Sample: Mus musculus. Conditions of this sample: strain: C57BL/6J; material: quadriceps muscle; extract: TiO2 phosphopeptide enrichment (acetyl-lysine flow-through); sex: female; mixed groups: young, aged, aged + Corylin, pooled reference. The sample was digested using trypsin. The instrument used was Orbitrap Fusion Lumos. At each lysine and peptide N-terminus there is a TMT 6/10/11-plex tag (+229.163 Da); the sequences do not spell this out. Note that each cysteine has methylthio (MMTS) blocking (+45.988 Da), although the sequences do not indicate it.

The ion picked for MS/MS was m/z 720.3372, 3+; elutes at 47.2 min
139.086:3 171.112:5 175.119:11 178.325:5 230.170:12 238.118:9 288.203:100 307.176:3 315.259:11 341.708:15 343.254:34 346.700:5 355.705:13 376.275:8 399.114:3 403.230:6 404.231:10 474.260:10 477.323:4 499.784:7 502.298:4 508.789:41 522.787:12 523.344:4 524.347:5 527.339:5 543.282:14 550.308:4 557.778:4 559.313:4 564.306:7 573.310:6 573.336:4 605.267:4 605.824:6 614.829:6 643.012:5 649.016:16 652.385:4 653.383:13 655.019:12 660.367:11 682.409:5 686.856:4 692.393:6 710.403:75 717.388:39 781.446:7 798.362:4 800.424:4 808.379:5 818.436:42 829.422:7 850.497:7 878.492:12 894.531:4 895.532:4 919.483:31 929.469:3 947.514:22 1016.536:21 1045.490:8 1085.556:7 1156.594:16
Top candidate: LPSGS(+79.97)GPAS(+79.97)PTTGSAVDIR (strong)
Mods: phosphorylation on S5 and phosphorylation on S9
Formula: C82[13C]4H146N23[15N]O36P2
Explained intensity: 62%
Order taken from the database: P2-S3, G4-G6, P7-S9
Peak identities:
139.086 3 ?
171.112 5 internal AV
175.119 11 y1
178.325 5 ?
230.170 12 tag ion
238.118 9 ?
288.203 100 y2
307.176 3 ?
315.259 11 a1
341.708 15 ?
343.254 34 b1
346.700 5 ?
355.705 13 ?
376.275 8 ?
399.114 3 ?
403.230 6 y3
404.231 10 ?
474.260 10 ?
477.323 4 ?
499.784 7 ?
502.298 4 y4
508.789 41 ?
522.787 12 ?
523.344 4 ?
524.347 5 ?
527.339 5 b3
543.282 14 y11-H3PO4^2+
550.308 4 ?
557.778 4 ?
559.313 4 ?
564.306 7 ?
573.310 6 ?
573.336 4 y5
605.267 4 ?
605.824 6 ?
614.829 6 ?
643.012 5 ?
649.016 16 ?
652.385 4 ?
653.383 13 b5-H3PO4
655.019 12 ?
660.367 11 y6
682.409 5 ?
686.856 4 ?
692.393 6 ?
710.403 75 b6-H3PO4
717.388 39 y7
781.446 7 ?
798.362 4 ?
800.424 4 y8-H2O
808.379 5 b6
818.436 42 y8
829.422 7 ?
850.497 7 ?
878.492 12 b8-H3PO4
894.531 4 ?
895.532 4 ?
919.483 31 y9
929.469 3 ?
947.514 22 ?
1016.536 21 y10
1045.490 8 b9-H3PO4
1085.556 7 y11-H3PO4
1156.594 16 y12-H3PO4